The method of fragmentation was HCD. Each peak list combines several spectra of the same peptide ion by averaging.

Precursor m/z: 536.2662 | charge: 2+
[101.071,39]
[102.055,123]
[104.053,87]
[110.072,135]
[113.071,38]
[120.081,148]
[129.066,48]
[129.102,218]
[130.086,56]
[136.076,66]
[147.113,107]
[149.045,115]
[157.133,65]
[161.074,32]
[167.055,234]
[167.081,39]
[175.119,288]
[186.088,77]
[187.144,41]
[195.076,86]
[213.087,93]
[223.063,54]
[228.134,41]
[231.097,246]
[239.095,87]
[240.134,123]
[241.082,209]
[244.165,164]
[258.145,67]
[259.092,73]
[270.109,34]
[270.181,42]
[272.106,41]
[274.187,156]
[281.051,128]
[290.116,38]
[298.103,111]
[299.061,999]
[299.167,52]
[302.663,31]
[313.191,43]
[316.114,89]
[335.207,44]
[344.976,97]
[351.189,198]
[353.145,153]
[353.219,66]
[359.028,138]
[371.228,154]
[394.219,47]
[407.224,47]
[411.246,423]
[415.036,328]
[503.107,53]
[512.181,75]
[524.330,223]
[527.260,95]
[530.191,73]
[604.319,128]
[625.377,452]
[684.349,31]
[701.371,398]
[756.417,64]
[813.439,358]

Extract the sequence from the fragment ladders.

The precursor, m/z 536.2662 with charge state 2+, has neutral mass 1070.518 Da.

Beginning at water plus a proton (19.018), read the y ions from the C-terminus:
y1 175.119: +156.101 = R
y2 274.187: +99.068 = V
y3 411.246: +137.059 = H
y4 524.330: +113.084 = L/I
y5 625.377: +101.047 = T
y6 756.417: +131.040 = M
y7 813.439: +57.022 = G
What is left from the last y ion to MH+: 258.09 = maybe E + E

b ions, from the N-terminus, starting at a proton (1.007):
b2 259.092: +258.085 = maybe E + E
b3 316.114: +57.022 = G

Reading, N- to C-terminus: (258.085 Da)GMTLHVR (unresolved stretches are given as masses). Any L could be I.

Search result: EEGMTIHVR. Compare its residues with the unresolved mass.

258.085 = EE (calculated 258.085)
Total: 1070.518 Da calculated, 1070.518 Da from the precursor.

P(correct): 0.99
Interpreted peaks: 102.055 -> a1+ | 104.053 -> imm(M) | 110.072 -> imm(H) | 175.119 -> y1+ | 231.097 -> a2+ | 241.082 -> b2-H2O+ | 259.092 -> b2+ | 272.106 -> int(GMT-H2O) | 274.187 -> y2+ | 290.116 -> int(GMT) | 298.103 -> b3-H2O+ | 313.191 -> y5++ | 316.114 -> b3+ | 394.219 -> y3-NH3+ | 407.224 -> y7++ | 411.246 -> y3+ | 524.330 -> y4+ | 527.260 -> p-H2O++ | 530.191 -> b5-H2O+ | 625.377 -> y5+ | 756.417 -> y6+ | 813.439 -> y7+